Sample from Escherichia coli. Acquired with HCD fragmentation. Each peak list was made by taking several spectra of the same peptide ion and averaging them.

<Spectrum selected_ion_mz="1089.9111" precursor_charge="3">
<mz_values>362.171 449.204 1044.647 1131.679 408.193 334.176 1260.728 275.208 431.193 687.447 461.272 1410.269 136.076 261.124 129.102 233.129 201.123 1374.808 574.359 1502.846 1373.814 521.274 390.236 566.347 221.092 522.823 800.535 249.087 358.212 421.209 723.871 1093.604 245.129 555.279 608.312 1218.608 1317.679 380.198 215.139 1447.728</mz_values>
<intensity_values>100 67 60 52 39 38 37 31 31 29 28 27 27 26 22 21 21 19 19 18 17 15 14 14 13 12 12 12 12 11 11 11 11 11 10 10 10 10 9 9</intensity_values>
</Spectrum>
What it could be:
1. [+27.9949]-GYLSPYFINKPETGAVELESPFILLADKK: 60%
2. GYLS[+27.9949]PYFINKPETGAVELESPFILLADKK: 35%
Protein match: Chaperonin GroEL (groEL, P0A6F5)
Residues: 198-226
Protein's organism: Escherichia coli
Annotated peaks for the leading candidate:
129.102	y1-H2O
136.076	imm. Y
201.123	internal LS
221.092	a2
233.129	internal PY-CO
245.129	internal PF
249.087	b2
261.124	internal PY
275.208	y2
334.176	a3
358.212	internal PFI
362.171	b3
390.236	y3
408.193	internal PYF
421.209	a4
431.193	b4-H2O
449.204	b4
461.272	y4
521.274	internal PYFI
522.823	y9++
555.279	internal PETGAV
566.347	y10++
574.359	y5
687.447	y6
800.535	y7
1044.647	y9
1131.679	y10
1260.728	y11
1373.814	y12
1374.808	y12 isotope
1410.269	y25++
1502.846	y13